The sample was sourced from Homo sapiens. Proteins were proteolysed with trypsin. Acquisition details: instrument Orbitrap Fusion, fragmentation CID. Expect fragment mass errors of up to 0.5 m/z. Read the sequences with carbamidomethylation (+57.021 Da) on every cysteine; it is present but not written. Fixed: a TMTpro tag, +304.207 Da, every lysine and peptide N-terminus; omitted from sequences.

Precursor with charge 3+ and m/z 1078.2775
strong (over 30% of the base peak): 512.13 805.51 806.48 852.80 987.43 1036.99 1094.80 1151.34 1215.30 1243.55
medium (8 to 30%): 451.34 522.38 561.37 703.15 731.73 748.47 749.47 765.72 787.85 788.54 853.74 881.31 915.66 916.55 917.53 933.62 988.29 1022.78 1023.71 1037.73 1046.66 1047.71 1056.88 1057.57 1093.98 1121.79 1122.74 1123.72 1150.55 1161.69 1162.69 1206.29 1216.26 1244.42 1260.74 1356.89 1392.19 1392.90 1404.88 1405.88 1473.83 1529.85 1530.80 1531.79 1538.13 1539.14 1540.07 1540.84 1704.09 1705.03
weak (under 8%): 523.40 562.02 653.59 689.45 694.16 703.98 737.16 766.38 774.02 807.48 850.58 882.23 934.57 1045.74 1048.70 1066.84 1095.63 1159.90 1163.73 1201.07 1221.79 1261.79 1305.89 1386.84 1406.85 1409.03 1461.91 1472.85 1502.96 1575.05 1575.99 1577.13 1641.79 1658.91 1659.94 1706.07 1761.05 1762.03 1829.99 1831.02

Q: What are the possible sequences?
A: IKGDVPSVGLEGPDVDLQGPEAK [0.99]

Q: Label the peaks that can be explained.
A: [(451.34, "y1+"), (512.13, "b4++"), (522.38, "y2+"), (523.40, "y2+ isotope"), (561.37, "b5++"), (653.59, "b7++"), (703.15, "b8++"), (731.73, "b9++"), (737.16, "y11++"), (748.47, "y4+"), (749.47, "y4+ isotope"), (765.72, "y12++"), (805.51, "y5+"), (806.48, "y5+ isotope"), (850.58, "b2+"), (852.80, "b11++"), (881.31, "b12++"), (916.55, "y6-NH3+"), (917.53, "y6-NH3+ isotope"), (933.62, "y6+"), (934.57, "y6+ isotope"), (987.43, "b14++"), (1022.78, "b4+"), (1023.71, "b4+ isotope"), (1036.99, "b15++"), (1046.66, "y7+"), (1047.71, "y7+ isotope"), (1056.88, "y18++"), (1121.79, "b5+"), (1122.74, "b5+ isotope"), (1150.55, "b17++"), (1161.69, "y8+"), (1162.69, "y8+ isotope"), (1243.55, "b19++"), (1260.74, "y9+"), (1261.79, "y9+ isotope"), (1305.89, "b7+"), (1386.84, "b8-H2O+"), (1392.19, "b22++"), (1404.88, "b8+"), (1405.88, "b8+ isotope"), (1461.91, "b9+"), (1472.85, "y11+"), (1529.85, "y12+"), (1530.80, "y12+ isotope"), (1575.05, "b10+"), (1658.91, "y13+"), (1659.94, "y13+ isotope"), (1704.09, "b11+"), (1761.05, "b12+"), (1762.03, "b12+ isotope")]

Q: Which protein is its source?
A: Neuroblast differentiation-associated protein AHNAK (AHNAK, Q09666), residues 5208 to 5230.

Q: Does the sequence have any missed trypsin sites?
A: The sequence shows 1: after K2.

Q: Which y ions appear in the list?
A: y1, y2, y4, y5, y6, y7, y8, y9, y11, y12, y13 and y18.